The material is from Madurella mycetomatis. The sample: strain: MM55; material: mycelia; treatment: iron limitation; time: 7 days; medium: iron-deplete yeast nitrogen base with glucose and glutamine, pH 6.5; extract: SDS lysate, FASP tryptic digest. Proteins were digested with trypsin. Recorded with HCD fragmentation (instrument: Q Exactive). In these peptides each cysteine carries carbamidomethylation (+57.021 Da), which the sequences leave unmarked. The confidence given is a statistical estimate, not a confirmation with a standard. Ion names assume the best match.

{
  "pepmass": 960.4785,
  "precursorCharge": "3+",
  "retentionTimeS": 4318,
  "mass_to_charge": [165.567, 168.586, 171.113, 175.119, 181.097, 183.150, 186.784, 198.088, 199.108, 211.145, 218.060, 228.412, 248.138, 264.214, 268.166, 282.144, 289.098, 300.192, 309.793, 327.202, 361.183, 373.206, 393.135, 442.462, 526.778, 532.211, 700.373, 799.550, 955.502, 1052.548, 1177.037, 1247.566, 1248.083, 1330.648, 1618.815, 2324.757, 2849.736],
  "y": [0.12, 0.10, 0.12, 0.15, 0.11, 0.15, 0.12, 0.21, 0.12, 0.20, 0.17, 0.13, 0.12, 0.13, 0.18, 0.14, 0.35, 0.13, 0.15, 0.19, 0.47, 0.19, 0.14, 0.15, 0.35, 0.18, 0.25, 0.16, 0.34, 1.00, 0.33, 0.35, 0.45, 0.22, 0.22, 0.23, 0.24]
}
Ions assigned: 175.119 -> y(1), 183.150 -> a(2), 211.145 -> b(2), 282.144 -> int(PPS), 526.778 -> y(10)++, 700.373 -> y(6), 955.502 -> y(9), 1052.548 -> y(10)
Putative IDs:
  PILLDTTPDFGDPTMAAAPPSAPTAQQR | 60%
  something unlisted | 40%